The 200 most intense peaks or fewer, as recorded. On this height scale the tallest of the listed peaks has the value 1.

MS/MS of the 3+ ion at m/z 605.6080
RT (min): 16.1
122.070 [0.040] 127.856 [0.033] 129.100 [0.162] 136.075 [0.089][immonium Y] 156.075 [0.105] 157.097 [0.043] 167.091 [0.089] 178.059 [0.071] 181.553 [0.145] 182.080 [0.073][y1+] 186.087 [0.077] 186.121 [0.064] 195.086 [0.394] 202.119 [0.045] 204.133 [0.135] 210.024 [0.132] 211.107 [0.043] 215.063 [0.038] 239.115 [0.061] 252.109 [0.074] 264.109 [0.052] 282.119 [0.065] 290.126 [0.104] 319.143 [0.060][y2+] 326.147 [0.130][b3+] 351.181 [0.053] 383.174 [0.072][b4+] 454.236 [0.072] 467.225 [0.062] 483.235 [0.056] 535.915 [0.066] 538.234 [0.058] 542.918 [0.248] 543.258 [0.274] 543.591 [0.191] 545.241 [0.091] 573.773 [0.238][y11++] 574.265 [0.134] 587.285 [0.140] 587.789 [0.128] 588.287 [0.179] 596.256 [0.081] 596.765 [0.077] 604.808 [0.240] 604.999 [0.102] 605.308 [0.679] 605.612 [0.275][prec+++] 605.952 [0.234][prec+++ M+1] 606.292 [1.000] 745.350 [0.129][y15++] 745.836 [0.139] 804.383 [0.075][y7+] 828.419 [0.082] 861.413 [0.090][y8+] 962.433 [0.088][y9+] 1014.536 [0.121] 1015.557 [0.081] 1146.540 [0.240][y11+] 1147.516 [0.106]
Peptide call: STHGQSAPSTGGRQGSHY (prob. 0.90)
Mods: none
Error: -3.9 ppm
Bond coverage: 8 of 17
Protein: Filaggrin (FLG, P20930)
Location: 2102-2119
Organism: Homo sapiens
Neutral mass: 1813.802 Da
Stretches of unproven order: S1-H3, Q5-A7, P8-S9, G12-S16

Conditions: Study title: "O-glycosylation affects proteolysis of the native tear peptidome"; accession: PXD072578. The biological material was derived from Homo sapiens. Sample details: material: tear fluid; extract: endogenous peptides (10 kDa filtrate). The spectra come from peptides that were not subjected to protease digestion. MS instrument: Orbitrap Eclipse | fragmentation: HCD.